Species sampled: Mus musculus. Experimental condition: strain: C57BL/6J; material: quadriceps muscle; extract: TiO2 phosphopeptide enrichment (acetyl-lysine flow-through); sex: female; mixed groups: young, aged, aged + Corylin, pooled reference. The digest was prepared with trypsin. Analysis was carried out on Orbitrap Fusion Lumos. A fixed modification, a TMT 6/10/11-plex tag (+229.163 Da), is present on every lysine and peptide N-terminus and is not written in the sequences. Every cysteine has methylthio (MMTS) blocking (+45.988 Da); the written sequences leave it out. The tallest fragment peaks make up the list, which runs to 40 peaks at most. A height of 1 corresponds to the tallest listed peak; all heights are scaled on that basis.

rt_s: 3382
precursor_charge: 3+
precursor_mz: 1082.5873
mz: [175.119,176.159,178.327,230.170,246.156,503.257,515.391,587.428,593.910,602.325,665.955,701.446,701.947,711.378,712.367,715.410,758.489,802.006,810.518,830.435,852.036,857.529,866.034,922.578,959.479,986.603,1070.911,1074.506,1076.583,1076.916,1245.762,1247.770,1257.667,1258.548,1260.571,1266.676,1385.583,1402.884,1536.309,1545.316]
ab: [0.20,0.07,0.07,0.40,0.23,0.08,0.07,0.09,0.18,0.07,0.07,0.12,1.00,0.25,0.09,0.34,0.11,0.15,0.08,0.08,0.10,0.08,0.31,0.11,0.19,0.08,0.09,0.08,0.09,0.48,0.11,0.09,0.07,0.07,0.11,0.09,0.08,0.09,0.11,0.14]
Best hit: KKLETDISQIQGE[Dehydrated]M[Oxidation]EDIVQEAR - 75%; or KKLETDISQIQGEM[Oxidation]E[Dehydrated]DIVQEAR - 10%; or none of these - 15%
The site of the modification is ambiguous.
What each peak is for the leading candidate: 175.119 y1; 230.170 intact tag; 246.156 y2; 503.257 y4; 587.428 b1; 593.910 b4^2+; 602.325 y5; 701.947 b6^2+; 715.410 y6; 758.489 b7^2+; 802.006 b8^2+; 830.435 y7; 857.529 b9-17^2+; 866.034 b9^2+; 922.578 b10^2+; 959.479 y8; 986.603 b11^2+; 1076.583 parent-18^3+; 1076.916 parent-17^3+; 1257.667 b16-17^2+; 1402.884 b6